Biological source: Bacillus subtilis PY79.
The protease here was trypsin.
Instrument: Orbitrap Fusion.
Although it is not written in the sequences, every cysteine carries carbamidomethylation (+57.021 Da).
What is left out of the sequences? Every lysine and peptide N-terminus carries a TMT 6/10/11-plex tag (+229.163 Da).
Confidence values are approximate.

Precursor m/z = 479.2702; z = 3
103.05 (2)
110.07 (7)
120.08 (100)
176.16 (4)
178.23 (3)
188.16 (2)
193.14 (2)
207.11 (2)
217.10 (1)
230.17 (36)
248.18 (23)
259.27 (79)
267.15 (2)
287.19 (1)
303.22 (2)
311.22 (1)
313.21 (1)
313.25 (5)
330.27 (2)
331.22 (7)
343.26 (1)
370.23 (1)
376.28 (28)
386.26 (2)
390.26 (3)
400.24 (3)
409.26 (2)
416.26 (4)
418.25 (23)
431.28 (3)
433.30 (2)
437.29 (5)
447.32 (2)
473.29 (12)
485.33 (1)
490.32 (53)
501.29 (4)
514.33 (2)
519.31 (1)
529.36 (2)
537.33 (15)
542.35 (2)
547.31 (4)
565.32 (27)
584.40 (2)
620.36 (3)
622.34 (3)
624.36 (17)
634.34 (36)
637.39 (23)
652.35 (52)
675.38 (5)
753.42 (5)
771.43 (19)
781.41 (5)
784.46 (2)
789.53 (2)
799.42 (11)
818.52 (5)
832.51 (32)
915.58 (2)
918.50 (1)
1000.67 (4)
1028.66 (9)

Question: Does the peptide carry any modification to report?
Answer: No modification to report.

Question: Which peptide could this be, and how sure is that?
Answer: TSFSFFNK, probability 0.99

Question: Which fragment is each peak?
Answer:
* 120.08 = imm F
* 490.32 = y2
* 652.35 = b4
* 230.17 = cleaved tag
* 634.34 = b4-18
* 376.28 = y1
* 565.32 = b3
* 637.39 = y3
* 418.25 = b2
* 771.43 = a5
* 624.36 = a4
* 537.33 = a3
* 473.29 = y2-17
* 799.42 = b5
* 331.22 = b1
* 781.41 = b5-18
* 547.31 = b3-18
* 620.36 = y3-17
* 400.24 = b2-18
* 390.26 = a2
* 303.22 = a1
* 784.46 = y4

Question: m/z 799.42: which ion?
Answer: m/z 799.42 is labelled b5, which refers to the first 5 residues (TSFSF), charge 1+.

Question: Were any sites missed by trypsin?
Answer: Count: 0.

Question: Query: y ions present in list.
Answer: y1, y2, y3 and y4.